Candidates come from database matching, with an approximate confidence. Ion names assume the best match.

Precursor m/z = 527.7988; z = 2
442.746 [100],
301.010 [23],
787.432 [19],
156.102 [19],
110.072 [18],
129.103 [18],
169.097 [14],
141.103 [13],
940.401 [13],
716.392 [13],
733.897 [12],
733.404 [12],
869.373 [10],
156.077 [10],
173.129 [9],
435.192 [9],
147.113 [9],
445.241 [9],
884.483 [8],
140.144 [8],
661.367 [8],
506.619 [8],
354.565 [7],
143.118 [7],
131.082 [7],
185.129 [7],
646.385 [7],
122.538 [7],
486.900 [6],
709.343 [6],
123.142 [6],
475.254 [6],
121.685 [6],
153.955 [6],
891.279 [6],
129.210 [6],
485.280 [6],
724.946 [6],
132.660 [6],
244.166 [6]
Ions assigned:
m/z 442.746: y8^2+
m/z 787.432: y7
m/z 129.103: y1-H2O
m/z 716.392: y6
m/z 147.113: y1
m/z 445.241: y4
m/z 884.483: y8
m/z 143.118: a2
Putative peptide: VAPAAK[Lactyl]SPNK
Confidence: 90%
Modifications: lactylation on K6 | Formula: C46H79N13O15 | Calculated monoisotopic mass: 1053.5819 Da | Error: +1.1 ppm | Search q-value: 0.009 | Protein: Large ribosomal subunit protein uL30 (LOC113208953, A0A6J1SL56) | Protein positions: 11-20 | Neutral mass: 1053.583 Da | Residues whose order the peaks leave open: V1-A2, A5-K6, S7-N9

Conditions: Species sampled: Frankliniella sp. BIOUG14947-G11. Experimental condition: material: whole insect; extract: anti-lactyllysine immunoaffinity enrichment. Proteins were cut into peptides with trypsin. The instrument in this experiment was Q Exactive HF; ions were fragmented by HCD.